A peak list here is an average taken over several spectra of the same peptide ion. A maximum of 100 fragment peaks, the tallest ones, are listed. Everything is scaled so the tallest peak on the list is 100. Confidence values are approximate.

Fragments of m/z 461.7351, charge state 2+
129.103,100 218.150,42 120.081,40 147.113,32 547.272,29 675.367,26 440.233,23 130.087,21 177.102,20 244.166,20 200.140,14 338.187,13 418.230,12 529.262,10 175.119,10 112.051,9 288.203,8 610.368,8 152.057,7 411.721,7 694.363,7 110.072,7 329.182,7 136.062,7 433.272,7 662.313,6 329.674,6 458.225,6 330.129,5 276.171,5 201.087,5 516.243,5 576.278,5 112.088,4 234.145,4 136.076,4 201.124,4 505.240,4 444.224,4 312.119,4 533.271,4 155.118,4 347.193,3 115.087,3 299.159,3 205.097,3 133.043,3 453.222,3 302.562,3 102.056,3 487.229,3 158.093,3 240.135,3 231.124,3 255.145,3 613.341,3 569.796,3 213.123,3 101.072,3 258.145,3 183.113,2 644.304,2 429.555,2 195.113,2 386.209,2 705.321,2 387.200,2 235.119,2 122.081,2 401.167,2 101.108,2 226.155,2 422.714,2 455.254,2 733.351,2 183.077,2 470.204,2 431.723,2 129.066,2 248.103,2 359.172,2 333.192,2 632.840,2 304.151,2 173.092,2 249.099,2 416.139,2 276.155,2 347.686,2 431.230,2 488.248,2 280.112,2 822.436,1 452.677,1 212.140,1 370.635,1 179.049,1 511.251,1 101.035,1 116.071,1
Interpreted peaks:
101.035	b1
101.108	immonium K
102.056	immonium E
120.081	immonium F
129.103	y1-18
130.087	y1-17
147.113	y1
200.140	y2-18
201.124	y2-17
218.150	y2
248.103	b2
312.119	internal-EAE-18
329.182	y3-18
329.674	y6-17(2+)
330.129	internal-EAE
338.187	y6(2+)
347.193	y3
359.172	b3-17
401.167	internal-EAEA
411.721	y7(2+)
418.230	y4
453.222	parent-17(2+)
458.225	internal-KEAE
487.229	b4-18
505.240	b4
529.262	y5-18
547.272	y5
576.278	b5
675.367	y6
705.321	b6
822.436	y7
Best hit: [+43.0058]-GFKEAEAK [high, 99%]
Modifications: carbamylation on the N-terminus | Elemental formula: C40H63N11O14 | Theoretical neutral mass: 921.4556 Da | Bond coverage: 7 of 7 | Protein: Serine hydroxymethyltransferase (glyA, P0A825) | Protein positions: 373-380 | Organism: Escherichia coli

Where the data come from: Sample species: Escherichia coli. How were the ions fragmented? By HCD.